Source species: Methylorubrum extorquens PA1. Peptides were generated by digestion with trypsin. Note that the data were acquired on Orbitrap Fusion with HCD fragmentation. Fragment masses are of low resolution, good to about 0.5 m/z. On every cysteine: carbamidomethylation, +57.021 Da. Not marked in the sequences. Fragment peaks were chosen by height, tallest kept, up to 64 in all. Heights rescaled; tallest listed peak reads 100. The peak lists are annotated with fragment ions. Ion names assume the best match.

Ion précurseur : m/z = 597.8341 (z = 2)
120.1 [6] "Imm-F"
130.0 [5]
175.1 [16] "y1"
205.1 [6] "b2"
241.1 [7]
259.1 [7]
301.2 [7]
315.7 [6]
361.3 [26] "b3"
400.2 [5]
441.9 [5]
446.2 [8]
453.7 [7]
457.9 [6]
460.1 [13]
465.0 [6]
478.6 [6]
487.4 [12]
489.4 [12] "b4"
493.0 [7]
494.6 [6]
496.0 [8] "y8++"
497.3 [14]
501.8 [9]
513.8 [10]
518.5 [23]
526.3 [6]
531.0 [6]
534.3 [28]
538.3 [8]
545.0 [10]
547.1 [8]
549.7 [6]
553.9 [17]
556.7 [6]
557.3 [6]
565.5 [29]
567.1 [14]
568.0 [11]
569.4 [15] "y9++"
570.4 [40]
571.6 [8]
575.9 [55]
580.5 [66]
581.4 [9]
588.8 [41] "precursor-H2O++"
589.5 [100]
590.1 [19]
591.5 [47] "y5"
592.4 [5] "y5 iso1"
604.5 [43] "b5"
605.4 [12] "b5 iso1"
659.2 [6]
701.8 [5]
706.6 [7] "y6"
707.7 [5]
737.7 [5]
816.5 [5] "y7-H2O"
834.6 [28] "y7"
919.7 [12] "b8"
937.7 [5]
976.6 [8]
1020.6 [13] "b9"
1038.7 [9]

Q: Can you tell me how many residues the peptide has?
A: The peptide is 10 residues long.

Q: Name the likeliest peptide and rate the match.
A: GFRKDTTLTR (very high, 99%)

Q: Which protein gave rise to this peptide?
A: DNA-directed RNA polymerase subunit beta (rpoB, A9W8N8), residues 997 to 1006.

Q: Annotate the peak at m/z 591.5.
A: m/z 591.5 represents y5, namely the last 5 residues (TTLTR), charge 1+.

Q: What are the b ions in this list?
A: b2, b3, b4, b5, b8 and b9.

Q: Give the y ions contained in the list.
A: y1, y5, y6, y7, y8 and y9.